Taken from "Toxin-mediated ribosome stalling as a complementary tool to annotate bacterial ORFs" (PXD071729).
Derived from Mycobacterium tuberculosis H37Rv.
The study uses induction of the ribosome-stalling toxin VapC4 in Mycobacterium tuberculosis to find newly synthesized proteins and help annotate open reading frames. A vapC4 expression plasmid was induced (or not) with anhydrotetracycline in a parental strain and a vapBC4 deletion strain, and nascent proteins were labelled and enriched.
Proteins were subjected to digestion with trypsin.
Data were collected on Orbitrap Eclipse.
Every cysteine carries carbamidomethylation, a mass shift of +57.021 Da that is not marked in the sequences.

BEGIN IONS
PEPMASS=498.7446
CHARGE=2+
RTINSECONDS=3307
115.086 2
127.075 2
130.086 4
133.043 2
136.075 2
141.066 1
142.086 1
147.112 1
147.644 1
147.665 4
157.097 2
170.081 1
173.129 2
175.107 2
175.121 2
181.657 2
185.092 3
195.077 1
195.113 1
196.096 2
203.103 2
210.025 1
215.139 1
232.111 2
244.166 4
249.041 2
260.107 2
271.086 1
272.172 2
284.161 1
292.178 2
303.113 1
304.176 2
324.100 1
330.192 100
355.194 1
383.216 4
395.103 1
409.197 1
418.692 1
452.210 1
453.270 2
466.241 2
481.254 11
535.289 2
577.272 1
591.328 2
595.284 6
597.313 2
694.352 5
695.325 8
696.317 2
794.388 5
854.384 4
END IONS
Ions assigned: {"147.112": "y1", "244.166": "y2", "535.289": "y4", "695.325": "y5", "794.388": "y6", "203.103": "b2", "130.086": "y1-NH3", "355.194": "y3-NH3", "185.092": "b2-H2O", "284.161": "b3-H2O", "175.107": "a2", "133.043": "imm. C(cam)", "136.075": "imm. Y"}
Ranking: {"TTVCYQPK": 0.99}
Mods: only the fixed ones; Calculated monoisotopic mass: 995.4746 Da; Precursor mass error: +0.0 ppm; Explained intensity: 17%; Cleavages seen: 5 of 7; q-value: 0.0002; Protein: Putative succinate-semialdehyde dehydrogenase [NADP(+)] 2 (gabD2, P9WNX7); Location: 141-148; Taxon: Mycobacterium tuberculosis; Neutral mass: 995.475 Da; Residues the ladder does not order: Y5-Q6
Another precursor seems to contribute: AACVEQYR/2 at m/z 498.73, with y1 175.121, b3 303.113, y3 466.241, y4 595.284, y5 694.352, y6 854.384